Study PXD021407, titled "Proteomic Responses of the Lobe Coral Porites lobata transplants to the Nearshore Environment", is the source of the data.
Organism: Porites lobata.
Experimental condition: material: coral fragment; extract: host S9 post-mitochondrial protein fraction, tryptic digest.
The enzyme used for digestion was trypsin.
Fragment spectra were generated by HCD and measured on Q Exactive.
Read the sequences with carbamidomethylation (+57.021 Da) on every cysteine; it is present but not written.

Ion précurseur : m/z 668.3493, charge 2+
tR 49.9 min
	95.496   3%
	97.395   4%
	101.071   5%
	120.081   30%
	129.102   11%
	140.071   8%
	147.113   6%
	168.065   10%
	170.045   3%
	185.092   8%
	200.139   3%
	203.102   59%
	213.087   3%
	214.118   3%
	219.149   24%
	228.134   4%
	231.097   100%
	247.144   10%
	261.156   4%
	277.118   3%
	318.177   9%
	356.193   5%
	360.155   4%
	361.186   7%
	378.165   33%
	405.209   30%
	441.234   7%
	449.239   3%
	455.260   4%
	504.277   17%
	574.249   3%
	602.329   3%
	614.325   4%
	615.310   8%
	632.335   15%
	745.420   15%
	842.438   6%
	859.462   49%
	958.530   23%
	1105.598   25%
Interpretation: TEFVNLQVSGNK 99%
Theoretical neutral mass: 1334.6830 Da
Mass error: +0.8 ppm
Intensity explained: 92%
Cleavages seen: 10 of 11
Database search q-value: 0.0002
Protein match: Glutaredoxin domain-containing protein (PLOB_00006824, A0ABN8QHJ1)
Explained peaks: imm. Q 101.071, imm. F 120.081, y1-H2O 129.102, y1 147.113, int(NL-CO) 200.139, a2 203.102, b2-H2O 213.087, int(VN) 214.118, int(FV-CO) 219.149, int(NL) 228.134, b2 231.097, int(FV) 247.144, y2 261.156, int(EF) 277.118, y3 318.177, int(NLQ) 356.193, b3-H2O 360.155, int(FVN) 361.186, b3 378.165, y4 405.209, int(VNLQ) 455.260, y5 504.277, b5-NH3 574.249, y6-H2O 614.325, y6-NH3 615.310, y6 632.335, y7 745.420, y8-NH3 842.438, y8 859.462, y9 958.530, y10 1105.598